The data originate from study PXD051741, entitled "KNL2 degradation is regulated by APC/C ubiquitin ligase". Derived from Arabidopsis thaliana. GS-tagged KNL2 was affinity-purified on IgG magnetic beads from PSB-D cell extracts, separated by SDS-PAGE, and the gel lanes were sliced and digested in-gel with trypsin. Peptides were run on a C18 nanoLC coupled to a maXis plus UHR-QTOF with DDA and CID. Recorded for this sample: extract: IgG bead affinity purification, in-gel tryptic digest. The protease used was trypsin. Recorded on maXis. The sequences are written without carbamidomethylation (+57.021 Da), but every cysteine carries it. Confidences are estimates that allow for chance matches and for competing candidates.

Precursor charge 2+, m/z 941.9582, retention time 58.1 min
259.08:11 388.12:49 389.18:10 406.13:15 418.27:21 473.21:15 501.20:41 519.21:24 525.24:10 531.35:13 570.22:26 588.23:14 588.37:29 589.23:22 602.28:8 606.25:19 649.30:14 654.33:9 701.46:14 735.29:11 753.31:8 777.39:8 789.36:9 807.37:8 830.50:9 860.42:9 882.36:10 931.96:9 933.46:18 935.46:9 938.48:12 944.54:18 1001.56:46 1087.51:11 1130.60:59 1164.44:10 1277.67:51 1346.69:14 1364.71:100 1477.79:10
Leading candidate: EM(+15.99)ELSFEGNELGLSALK
Posterior probability: 99%
Mods: oxidation on M2; Precursor mass error: -0.6 ppm; Backbone bonds with an ion: 11 of 16; Observed mass: 1881.902 Da; Stretches of unproven order: E1-E3, S14-K17
Ion assignments: {"b2-H2O+": 259.08, "b3-H2O+": 388.12, "b3+": 406.13, "y4+": 418.27, "b4-H2O+": 501.20, "b4+": 519.21, "y5+": 531.35, "b5-H2O+": 588.23, "y6+": 588.37, "b5+": 606.25, "y7+": 701.46, "b6-H2O+": 735.29, "b6+": 753.31, "y8+": 830.50, "b7+": 882.36, "y9+": 944.54, "y10+": 1001.56, "y11+": 1130.60, "b10-H2O+": 1164.44, "y12+": 1277.67, "y13-H2O+": 1346.69, "y13+": 1364.71, "y14+": 1477.79}